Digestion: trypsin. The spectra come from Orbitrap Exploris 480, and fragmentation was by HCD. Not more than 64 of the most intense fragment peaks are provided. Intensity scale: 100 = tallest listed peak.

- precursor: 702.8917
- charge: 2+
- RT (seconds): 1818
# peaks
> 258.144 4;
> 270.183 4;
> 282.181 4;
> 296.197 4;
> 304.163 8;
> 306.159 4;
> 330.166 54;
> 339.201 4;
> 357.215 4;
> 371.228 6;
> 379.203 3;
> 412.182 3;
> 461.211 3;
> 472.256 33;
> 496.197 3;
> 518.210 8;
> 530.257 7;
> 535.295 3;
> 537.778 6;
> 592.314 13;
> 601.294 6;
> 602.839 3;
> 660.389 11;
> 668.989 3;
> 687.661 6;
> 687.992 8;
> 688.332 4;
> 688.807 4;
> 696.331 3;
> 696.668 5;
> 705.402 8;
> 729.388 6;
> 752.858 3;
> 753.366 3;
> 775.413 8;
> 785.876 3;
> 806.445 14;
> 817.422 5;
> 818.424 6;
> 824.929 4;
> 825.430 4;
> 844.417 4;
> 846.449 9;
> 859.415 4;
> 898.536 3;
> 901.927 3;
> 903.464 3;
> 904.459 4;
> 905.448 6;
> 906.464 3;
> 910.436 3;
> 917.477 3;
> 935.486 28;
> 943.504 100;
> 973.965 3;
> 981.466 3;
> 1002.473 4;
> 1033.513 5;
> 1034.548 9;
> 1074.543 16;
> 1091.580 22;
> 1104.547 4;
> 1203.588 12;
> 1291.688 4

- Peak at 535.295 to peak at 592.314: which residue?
  The distance between the peaks is 57.019, which fits the residue mass of glycine (G), 57.021.

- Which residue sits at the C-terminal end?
  Lysine [K].

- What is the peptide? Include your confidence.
  LSLGVETLGGVMTK (confident, 99%)

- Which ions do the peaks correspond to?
  internal VET (330.166); y9 (935.486); y11 (1091.580); y11-NH3 (1074.543); y8 (806.445); y6 (592.314); y10 (1034.548); y7 (705.402); b4 (371.228); y11-NH3²⁺ (537.778); b3-H2O (296.197); internal LGV (270.183); internal SLG (258.144); y13 (1291.688); internal SLGV (357.215); y5 (535.295); y12²⁺ (602.839); y3 (379.203); y9-H2O (917.477)

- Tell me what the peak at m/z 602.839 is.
  m/z 602.839 is due to y12²⁺, that is, the last 12 residues (LGVETLGGVMTK), charge 2+.

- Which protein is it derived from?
  Chaperone protein DnaK (dnaK, A0AAE6KSK2), residues 390 to 403.

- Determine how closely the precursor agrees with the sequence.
  The theoretical value, m/z 702.8920, yields a relative error of -0.4 ppm.